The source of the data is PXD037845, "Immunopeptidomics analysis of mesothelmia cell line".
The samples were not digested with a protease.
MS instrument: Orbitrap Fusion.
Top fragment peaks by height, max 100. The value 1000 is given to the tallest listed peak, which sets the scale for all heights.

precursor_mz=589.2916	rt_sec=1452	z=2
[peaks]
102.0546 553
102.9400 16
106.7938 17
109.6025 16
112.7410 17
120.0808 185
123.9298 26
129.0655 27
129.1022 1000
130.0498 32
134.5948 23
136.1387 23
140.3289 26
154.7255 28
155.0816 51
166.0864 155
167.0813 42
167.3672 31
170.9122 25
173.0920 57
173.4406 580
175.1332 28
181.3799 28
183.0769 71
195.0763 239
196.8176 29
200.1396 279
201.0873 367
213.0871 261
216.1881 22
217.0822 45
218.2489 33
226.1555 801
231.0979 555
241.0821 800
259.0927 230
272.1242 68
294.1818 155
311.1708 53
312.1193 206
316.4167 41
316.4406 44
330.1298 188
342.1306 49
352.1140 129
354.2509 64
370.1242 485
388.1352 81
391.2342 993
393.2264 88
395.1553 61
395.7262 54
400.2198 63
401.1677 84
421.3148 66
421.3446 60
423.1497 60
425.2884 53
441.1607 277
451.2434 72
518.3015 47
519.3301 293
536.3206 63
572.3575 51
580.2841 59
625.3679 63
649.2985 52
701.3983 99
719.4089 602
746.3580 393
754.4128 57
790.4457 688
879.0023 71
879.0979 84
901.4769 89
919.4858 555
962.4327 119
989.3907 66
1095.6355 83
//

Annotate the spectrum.
166.0864: y1, 294.1818: y2, 391.2342: y3, 519.3301: y4, 719.4089: y6, 790.4457: y7, 395.7262: y7²⁺, 919.4858: y8, 259.0927: b2, 388.1352: b3, 701.3983: y6-H2O, 901.4769: y8-H2O, 451.2434: y8-H2O²⁺, 241.0821: b2-H2O, 370.1242: b3-H2O, 441.1607: b4-H2O, 102.0546: a1, 231.0979: a2, 580.2841: p-H2O²⁺, 173.0920: int EA-CO, 183.0769: int EA-H2O, 200.1396: int AK, 201.0873: int EA, 226.1555: int KP, 272.1242: int AEA, 312.1193: int EEA-H2O, 330.1298: int EEA, 354.2509: int KPK, 400.2198: int AEAK, 401.1677: int EAEA, 425.2884: int AKPK, 120.0808: Imm-F

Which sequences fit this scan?
* EEEAEAKPKF, probability 99%

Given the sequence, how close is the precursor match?
Calculated m/z 589.2904 implies an error of +2.0 ppm.